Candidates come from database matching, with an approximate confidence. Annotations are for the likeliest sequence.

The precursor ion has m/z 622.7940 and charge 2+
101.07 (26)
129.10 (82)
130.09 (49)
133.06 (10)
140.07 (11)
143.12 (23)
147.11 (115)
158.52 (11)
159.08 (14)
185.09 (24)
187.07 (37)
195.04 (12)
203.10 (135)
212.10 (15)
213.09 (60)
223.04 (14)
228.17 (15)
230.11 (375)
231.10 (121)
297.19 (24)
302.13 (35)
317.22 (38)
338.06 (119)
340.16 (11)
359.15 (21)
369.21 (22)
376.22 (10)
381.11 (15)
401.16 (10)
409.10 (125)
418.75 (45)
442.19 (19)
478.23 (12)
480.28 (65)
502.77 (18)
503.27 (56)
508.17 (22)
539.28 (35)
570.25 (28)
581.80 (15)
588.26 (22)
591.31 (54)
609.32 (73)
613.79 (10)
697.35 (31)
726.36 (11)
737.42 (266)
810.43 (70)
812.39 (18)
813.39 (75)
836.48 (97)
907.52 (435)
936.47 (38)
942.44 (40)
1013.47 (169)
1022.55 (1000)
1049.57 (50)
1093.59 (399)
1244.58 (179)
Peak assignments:
y1 +K 147.11
y3 +GI 317.22
y4 +Y 480.28
y5 +E 609.32
y6 +K 737.42
y6²⁺ 369.21
y7 +V 836.48
y7²⁺ 418.75
y8 +A 907.52
y9 +D 1022.55
y10 +A 1093.59
b2 +C[Trioxidation]A 223.04
b3 +D 338.06
b4 +A 409.10
b5 +V 508.17
y1-H2O 129.10
y1-NH3 130.09
y5-H2O 591.31
y9-H2O²⁺ 502.77
y9-NH3²⁺ 503.27
a2 195.04
a4 381.11
parent-H2O²⁺ 613.79
parent 1244.58
internal AD-CO 159.08
internal AD 187.07
internal VK 228.17
internal KEYG 478.23
Assignment: C[Trioxidation]ADAVKEYGIK
Estimated confidence: 0.90
Modifications: trioxidation on C1
Elemental formula: C52H85N13O20S
Calculated mass: 1243.5755 Da
Precursor error: -1.6 ppm
Explained intensity: 69%
Bond coverage: 9 of 10
Taxon: Escherichia coli
Neutral mass: 1243.573 Da

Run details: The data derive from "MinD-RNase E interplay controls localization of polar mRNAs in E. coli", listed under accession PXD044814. The specimen is from Escherichia coli. Minicells purified and lysed; anti-GFP pull-down of MS2-GFP-bound mRNA-protein complexes; on-bead trypsin digestion, C18 stage tips; nano-UPLC (Easy-nLC1000) 240-min gradient on Q Exactive Plus, HCD; MaxQuant/Perseus analysis. The sample: strain: chi1488 (minicell-producing); material: minicells (cell poles); extract: anti-GFP pull-down of MS2-GFP-bound RNA, on-bead tryptic digest. The sample was digested using trypsin. These spectra were measured on Q Exactive Plus. Note that fragments of known charge are reported as if singly charged.